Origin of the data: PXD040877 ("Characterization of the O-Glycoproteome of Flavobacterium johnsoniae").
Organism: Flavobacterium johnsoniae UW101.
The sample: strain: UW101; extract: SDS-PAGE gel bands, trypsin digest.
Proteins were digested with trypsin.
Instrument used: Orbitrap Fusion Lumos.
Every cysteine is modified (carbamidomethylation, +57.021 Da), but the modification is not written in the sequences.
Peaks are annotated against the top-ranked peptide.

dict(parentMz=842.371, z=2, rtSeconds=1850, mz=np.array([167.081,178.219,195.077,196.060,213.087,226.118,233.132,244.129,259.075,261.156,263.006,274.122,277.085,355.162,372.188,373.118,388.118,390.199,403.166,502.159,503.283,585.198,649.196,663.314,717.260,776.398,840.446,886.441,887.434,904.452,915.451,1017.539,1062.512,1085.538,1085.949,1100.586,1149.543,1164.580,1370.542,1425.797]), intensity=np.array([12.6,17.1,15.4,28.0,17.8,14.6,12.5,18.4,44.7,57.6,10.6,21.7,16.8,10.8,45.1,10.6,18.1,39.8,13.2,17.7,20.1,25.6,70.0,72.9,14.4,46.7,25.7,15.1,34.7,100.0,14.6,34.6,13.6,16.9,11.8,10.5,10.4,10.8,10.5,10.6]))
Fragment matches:
213.09,b2-CH4SO
244.13,y2-NH3
259.08,b2-H2O
261.16,y2
274.12,internal-IC
277.09,b2
372.19,y3-H2O
388.12,b3-H2O
390.20,y3
403.17,internal-CIE
502.16,b4-H2O
503.28,y4
649.20,b5-H2O
663.31,y5
776.40,y6
886.44,y7-H2O
887.43,y7-NH3
904.45,y7
1017.54,y8
1164.58,y9
Best candidate: EM[Oxidation]ENM[Oxidation]IQICIENK - firm
Mods: oxidation on M2 and oxidation on M5
Chemical formula: C67H114N18O26S3
Monoisotopic mass: 1682.7314 Da
Matched intensity: 71%
Bonds covered: 9 of 12
From protein: Aldo/keto reductase (Fjoh_0714, A5FM22)
Protein positions: 27-39
Species: Flavobacterium johnsoniae
Measured neutral mass: 1682.727 Da
Order not fixed by the main ion series: E1-M2, E3-N4, N12-K13